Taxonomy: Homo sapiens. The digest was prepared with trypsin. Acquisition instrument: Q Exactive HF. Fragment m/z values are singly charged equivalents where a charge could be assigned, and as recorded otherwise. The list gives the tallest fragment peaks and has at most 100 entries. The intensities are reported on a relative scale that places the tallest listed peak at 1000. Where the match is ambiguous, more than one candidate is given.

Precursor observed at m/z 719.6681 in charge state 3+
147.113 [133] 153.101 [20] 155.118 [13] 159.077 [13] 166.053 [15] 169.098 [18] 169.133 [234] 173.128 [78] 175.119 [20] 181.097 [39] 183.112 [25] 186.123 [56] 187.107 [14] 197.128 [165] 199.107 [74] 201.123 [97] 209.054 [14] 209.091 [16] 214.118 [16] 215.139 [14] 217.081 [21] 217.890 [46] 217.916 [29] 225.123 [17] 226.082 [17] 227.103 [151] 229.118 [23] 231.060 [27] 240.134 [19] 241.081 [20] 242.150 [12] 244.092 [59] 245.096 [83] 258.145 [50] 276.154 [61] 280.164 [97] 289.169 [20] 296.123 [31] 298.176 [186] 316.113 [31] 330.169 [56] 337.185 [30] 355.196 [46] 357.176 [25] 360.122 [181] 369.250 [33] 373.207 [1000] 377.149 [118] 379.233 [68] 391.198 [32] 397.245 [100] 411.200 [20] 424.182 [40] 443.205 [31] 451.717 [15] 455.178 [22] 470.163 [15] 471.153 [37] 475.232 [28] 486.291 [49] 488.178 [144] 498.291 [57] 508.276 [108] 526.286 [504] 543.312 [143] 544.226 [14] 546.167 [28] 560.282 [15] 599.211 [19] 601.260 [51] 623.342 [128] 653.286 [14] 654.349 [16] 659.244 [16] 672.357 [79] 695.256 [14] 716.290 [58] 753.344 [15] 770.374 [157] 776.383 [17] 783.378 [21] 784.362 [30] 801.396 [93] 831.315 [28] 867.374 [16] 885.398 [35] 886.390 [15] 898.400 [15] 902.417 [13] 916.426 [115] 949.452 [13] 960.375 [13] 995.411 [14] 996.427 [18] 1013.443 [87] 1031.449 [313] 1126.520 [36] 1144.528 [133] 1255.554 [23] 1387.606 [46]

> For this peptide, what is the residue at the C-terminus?
Lysine [K].

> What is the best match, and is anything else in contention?
PVTVEPM[+15.9949]DQLDDEEGLPEK (0.99)

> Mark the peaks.
y3 at 373.207, b5 at 526.286, y9 at 1031.449, a2 at 169.133, b3 at 298.176, PM[+15.9949]D internal at 360.122, b2 at 197.128, b7 at 770.374, EP internal at 227.103, PM[+15.9949]DQ internal at 488.178, y5 at 543.312, y10 at 1144.528, y1 at 147.113, b6 at 623.342, y8 at 916.426, b5-H2O at 508.276, b4 at 397.245, VT internal at 201.123, b3-H2O at 280.164, y7 at 801.396, PM[+15.9949] internal at 245.096, y6 at 672.357, VT-CO internal at 173.128, EP-CO internal at 199.107, b4-H2O at 379.233, y2 at 276.154, DQ internal at 244.092, PM[+15.9949]DQLD internal at 716.290, a5 at 498.291, PM[+15.9949]DQL internal at 601.260, y2-H2O at 258.145, y4 at 486.291, y3-H2O at 355.196, y12 at 1387.606, y10-H2O at 1126.520, b8 at 885.398, a4 at 369.250, EEG internal at 316.113, DD internal at 231.060, VT-H2O internal at 183.112, DQL internal at 357.176, VE internal at 229.118, b9-NH3 at 996.427, EP-H2O internal at 209.091, y6-H2O at 654.349, y3++ at 187.107, QL internal at 242.150